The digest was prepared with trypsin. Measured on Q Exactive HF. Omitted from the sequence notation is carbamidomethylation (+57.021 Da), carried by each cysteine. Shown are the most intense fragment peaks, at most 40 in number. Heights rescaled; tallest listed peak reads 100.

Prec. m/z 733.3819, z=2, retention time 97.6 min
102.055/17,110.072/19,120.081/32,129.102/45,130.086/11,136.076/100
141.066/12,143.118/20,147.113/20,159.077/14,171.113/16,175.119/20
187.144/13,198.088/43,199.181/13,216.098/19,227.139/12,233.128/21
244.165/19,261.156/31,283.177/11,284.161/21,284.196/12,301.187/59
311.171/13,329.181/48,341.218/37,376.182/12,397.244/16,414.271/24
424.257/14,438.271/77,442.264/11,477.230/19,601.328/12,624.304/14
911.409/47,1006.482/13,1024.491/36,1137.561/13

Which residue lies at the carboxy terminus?
Lysine (K)

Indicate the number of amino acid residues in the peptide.
The peptide is 14 residues long.

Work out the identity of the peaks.
301.187  a4
329.181  b4
911.409  y8
129.102  y1-H2O
198.088  b3-H2O
1024.491  y9
120.081  Imm-F
261.156  y2
414.271  a5
143.118  GL-CO internal
147.113  y1
477.230  y4
216.098  b3
102.055  Imm-E
171.113  GL internal
159.077  b2
624.304  y5
424.257  b5-H2O
1006.482  y9-H2O
311.171  b4-H2O
284.196  GLI internal
141.066  b2-H2O
376.182  y3
130.086  y1-NH3
442.264  b5

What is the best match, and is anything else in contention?
GTGLILGTEFTDNK
Certainty: high

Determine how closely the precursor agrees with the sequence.
+2.2 ppm, based on a calculated m/z of 733.3803.

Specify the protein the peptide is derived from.
Uncharacterized protein (LOC100815181, A0A0R0HEI5), residues 444 to 457 (other genes whose proteins hold it: 1).

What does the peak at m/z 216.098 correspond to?
The m/z 216.098 peak is b3, meaning the first 3 residues (GTG), charge 1+.

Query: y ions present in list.
y1, y2, y3, y4, y5, y8 and y9.